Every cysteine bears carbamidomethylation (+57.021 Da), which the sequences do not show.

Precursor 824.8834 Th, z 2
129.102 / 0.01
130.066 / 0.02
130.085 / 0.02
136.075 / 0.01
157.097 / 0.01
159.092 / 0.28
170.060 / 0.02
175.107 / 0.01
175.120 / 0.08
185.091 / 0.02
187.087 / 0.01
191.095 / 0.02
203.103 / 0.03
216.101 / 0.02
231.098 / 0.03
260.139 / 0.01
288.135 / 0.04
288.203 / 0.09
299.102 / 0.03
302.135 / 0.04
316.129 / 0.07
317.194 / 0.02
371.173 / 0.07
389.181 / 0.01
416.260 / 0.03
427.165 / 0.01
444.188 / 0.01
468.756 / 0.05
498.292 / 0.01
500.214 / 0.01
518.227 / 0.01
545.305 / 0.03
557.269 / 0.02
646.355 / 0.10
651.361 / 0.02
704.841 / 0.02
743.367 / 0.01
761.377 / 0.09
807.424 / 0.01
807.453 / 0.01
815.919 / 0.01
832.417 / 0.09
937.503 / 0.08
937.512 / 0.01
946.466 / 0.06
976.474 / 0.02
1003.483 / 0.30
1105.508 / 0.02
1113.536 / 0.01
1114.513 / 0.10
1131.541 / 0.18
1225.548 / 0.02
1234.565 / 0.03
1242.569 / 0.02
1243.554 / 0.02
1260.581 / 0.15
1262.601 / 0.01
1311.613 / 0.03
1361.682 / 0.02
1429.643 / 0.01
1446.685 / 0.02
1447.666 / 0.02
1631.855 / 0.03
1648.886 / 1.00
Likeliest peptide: TTWEQGNADTEQLR
Est. probability: 0.99
Other contenders: nothing close
Modifications: none
Calculated mass: 1647.7489 Da
Intensity explained: 55%
Bonds covered: 12 of 13
Taxon: Streptomyces rimosus
Measured neutral mass: 1647.752 Da
Residues whose order the peaks leave open: none
Marked peaks:
159.092 immonium W
175.107 a(2)
175.120 y(1)
185.091 b(2)-H2O
203.103 b(2)
231.098 int TE
260.139 int TW-CO
288.135 int TW
288.203 y(2)
316.129 int WE
371.173 b(3)-H2O
389.181 b(3)
416.260 y(3)
444.188 int WEQ
500.214 b(4)-H2O
518.227 b(4)
545.305 y(4)
557.269 y(10)-H2O²⁺
646.355 y(5)
743.367 y(6)-H2O
761.377 y(6)
832.417 y(7)
946.466 y(8)
1003.483 y(9)
1113.536 y(10)-H2O
1114.513 y(10)-NH3
1131.541 y(10)
1242.569 y(11)-H2O
1243.554 y(11)-NH3
1260.581 y(11)
1429.643 y(12)-NH3
1446.685 y(12)

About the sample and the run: The sample is from Streptomyces rimosus subsp. rimosus. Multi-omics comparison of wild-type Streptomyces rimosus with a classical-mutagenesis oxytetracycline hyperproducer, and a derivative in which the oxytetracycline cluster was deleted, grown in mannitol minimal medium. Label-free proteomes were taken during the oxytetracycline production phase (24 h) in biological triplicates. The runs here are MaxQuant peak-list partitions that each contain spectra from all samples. Digestion: trypsin. Data acquired on Q Exactive HF. Note that fragments of known charge are reported as if singly charged.